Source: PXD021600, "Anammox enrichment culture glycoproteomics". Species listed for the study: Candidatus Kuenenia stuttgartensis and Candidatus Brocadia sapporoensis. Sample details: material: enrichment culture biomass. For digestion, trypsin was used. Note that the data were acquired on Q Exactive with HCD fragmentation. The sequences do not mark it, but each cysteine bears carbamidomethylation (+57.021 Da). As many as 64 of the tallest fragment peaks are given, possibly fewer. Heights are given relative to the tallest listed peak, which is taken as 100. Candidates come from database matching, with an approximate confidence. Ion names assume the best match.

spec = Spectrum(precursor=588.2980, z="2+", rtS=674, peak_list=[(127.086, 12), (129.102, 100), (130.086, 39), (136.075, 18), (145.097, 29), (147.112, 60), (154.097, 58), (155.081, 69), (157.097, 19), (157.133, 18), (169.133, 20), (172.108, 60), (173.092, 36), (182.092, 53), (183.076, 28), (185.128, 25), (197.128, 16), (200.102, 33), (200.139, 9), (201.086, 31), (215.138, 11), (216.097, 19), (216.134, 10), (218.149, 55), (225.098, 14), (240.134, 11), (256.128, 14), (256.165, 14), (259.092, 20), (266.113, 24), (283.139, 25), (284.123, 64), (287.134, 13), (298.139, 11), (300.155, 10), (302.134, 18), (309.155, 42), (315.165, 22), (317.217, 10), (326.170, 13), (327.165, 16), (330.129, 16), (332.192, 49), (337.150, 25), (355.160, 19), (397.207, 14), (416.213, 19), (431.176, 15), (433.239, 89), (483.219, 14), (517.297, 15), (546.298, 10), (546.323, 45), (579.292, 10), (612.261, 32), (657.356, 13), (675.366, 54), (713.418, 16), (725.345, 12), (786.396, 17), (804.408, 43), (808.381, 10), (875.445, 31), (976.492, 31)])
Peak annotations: y1-18 129.102, y1-17 130.086, int(AT-28) 145.097, y1 147.112, int(AT-18) 155.081, a2 172.108, int(AT) 173.092, b2-18 182.092, b2-17 183.076, int(IT-18) 197.128, b2 200.102, y2-18 200.139, int(AE) 201.086, int(IT) 215.138, int(TN) 216.097, y2 218.149, int(EE) 259.092, b3-18 283.139, b3-17 284.123, int(TNA) 287.134, int(TAE) 302.134, y3-17 315.165, int(AEE) 330.129, y3 332.192, b4-17 355.160, y4-17 416.213, int(TAEE) 431.176, y4 433.239, b5-18 483.219, y5 546.323, p-18^2 579.292, b6-18 612.261, y6-18 657.356, y6 675.366, b7-18 725.345, y7-18 786.396, y7 804.408, y8 875.445, y9 976.492
Proposed peptides: {"QATAEEITNAK": "very high, 99%"}
Formula: C48H82N14O20
Calculated mass: 1174.5830 Da
Share of listed intensity explained: 75%
Bonds covered: 9 of 10
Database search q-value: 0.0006
Taxon: Kuenenia stuttgartiensis
Neutral mass: 1174.581 Da